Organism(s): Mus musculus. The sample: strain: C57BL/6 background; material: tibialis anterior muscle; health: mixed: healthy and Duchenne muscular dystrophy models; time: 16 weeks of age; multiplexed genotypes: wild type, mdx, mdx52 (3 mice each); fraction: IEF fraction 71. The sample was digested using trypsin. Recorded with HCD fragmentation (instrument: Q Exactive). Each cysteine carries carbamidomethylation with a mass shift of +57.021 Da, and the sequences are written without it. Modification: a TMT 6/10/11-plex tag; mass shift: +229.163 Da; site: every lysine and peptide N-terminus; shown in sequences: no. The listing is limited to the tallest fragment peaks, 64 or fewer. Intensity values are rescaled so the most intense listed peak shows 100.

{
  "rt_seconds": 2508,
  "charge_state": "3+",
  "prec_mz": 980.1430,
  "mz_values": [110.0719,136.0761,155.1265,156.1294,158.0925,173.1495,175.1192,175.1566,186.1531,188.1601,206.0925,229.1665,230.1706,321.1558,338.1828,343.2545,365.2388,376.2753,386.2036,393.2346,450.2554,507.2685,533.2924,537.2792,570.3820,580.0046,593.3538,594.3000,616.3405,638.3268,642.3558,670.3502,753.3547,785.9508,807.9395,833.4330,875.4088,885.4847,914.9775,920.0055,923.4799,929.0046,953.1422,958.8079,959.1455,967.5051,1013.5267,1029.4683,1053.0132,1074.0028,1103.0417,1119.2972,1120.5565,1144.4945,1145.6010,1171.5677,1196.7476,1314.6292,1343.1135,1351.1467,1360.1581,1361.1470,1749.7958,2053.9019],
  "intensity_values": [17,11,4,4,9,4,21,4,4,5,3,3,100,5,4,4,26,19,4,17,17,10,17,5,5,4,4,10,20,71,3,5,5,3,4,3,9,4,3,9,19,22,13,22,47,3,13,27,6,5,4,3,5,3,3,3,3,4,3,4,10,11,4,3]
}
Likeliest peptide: YGM(+15.99)HTLEISKCDFEDTAQYR, near certain, 99%
Mods: oxidation on M3
Share of listed intensity explained: 62%
Bonds covered: 11 of 19
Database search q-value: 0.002
Protein: Myomesin-1 (Myom1, Q62234)
Location: 313-332
Species: Mus musculus
Neutral mass: 2937.407 Da
Order not shown by the fragments: T5-C11, F13-E14, A17-Q18
Fragment annotation: 230.1706 -> intact tag; 638.3268 -> y5; 959.1455 -> precursor-CH4SO 3+ iso1; 1029.4683 -> y8; 365.2388 -> a1; 958.8079 -> precursor-CH4SO 3+; 175.1192 -> y1; 393.2346 -> b1; 110.0719 -> imm H; 450.2554 -> b2; 533.2924 -> b3-CH4SO; 1013.5267 -> b7-CH4SO; 136.0761 -> imm Y; 158.0925 -> y1-NH3; 321.1558 -> y2-NH3; 753.3547 -> y6; 670.3502 -> b4-CH4SO; 537.2792 -> y4; 338.1828 -> y2; 1103.0417 -> y16 2+; 1144.4945 -> y9; 1171.5677 -> y17 2+